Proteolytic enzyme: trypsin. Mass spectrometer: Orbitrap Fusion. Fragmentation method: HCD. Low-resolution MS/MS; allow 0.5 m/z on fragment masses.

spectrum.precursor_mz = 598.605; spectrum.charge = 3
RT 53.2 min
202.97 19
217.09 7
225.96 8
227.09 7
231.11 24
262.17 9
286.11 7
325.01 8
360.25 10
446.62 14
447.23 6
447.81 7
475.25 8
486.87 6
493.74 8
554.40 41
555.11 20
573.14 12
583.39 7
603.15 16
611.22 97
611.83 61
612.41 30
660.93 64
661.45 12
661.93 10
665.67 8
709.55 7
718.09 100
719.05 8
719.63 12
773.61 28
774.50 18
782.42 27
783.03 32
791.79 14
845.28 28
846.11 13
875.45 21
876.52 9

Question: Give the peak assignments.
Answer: 325.01: y4++; 554.40: y8++; 611.22: y9++; 660.93: y10++; 718.09: y11++; 782.42: y12++; 231.11: b2; 360.25: b3; 573.14: b5; 875.45: y6-NH3; 773.61: y12-H2O++; 876.52: y6-NH3 13C

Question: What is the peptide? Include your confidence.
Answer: DDENVNSQPFMRWR
How sure: 99%

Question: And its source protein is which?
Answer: Ribulose bisphosphate carboxylase large chain (rbcL, O03042), residues 202 to 215; the same sequence is also encoded elsewhere (other genes: 3).

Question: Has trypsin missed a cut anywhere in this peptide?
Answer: 1, on the C-terminal side of R12.